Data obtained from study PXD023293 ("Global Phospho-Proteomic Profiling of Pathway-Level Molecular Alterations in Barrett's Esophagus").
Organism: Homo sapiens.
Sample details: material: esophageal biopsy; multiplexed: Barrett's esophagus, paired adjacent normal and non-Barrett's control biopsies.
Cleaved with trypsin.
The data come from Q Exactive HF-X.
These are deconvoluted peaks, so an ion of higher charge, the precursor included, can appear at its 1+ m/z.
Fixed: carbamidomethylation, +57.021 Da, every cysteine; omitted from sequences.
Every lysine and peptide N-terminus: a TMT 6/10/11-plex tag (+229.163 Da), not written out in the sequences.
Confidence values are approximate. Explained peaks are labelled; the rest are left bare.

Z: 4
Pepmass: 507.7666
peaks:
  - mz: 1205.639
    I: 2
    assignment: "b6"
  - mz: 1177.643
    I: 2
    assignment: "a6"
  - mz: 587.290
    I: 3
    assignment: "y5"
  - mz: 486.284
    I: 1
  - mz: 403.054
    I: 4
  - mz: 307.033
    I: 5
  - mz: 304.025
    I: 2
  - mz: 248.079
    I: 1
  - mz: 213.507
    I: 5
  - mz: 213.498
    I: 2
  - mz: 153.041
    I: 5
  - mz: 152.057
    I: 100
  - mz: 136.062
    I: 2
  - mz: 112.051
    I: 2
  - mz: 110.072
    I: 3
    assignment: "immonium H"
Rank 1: QNTDKCHVSSHTR
Assignment confidence: low, 60%
Close rivals: none